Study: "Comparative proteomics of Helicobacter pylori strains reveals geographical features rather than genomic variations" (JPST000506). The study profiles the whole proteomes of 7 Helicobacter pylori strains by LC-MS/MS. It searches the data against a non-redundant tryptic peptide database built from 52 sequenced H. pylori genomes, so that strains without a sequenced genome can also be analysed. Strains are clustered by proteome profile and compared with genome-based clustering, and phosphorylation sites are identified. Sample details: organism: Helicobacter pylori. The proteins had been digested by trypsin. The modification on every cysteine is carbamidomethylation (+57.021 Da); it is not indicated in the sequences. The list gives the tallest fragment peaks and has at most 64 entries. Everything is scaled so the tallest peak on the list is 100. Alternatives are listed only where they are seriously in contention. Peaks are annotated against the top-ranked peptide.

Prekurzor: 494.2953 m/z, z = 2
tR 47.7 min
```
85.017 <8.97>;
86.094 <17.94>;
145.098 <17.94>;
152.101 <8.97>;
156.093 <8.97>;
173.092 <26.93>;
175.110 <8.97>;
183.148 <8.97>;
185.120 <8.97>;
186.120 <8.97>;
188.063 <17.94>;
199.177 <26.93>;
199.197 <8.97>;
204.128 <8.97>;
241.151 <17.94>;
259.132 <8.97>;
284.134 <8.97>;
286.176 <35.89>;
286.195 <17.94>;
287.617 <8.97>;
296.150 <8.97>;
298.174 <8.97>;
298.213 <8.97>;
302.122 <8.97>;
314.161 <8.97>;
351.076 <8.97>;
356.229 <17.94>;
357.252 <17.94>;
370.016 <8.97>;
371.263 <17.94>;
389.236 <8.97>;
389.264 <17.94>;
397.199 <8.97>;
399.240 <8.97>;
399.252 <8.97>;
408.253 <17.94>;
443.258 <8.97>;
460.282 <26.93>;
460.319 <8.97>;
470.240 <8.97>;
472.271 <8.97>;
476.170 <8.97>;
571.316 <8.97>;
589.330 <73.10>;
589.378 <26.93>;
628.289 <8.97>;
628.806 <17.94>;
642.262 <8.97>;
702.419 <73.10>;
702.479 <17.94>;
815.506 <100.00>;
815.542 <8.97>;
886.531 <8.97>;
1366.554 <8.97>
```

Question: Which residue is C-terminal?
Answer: The residue is arginine (R).

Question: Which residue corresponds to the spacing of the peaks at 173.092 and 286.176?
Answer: That is a gap of 113.084, so it matches leucine or isoleucine (L/I) (residue mass 113.084).

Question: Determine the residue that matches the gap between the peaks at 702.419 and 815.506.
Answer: The interval measures 113.087 and matches leucine or isoleucine (L/I), residue mass 113.084.

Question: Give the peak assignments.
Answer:
460.282  y4
589.330  y5
702.419  y6
815.506  y7
408.253  y7²⁺
886.531  y8
173.092  b2
286.176  b3
443.258  y4-NH3
571.316  y5-H2O
399.252  y7-H2O²⁺
145.098  a2
298.213  int ALI
86.094  L/I immonium

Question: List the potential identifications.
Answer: TALIEALTR - very high

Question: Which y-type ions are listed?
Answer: y4, y5, y6, y7 and y8.

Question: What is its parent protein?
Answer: Urease accessory protein UreG (ureG, Q09066, Helicobacter pylori), residues 15 to 23.

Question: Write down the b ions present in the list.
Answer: b2 and b3.

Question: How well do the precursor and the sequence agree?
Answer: The calculated m/z comes out at 494.2953, for an error of 0.0 ppm.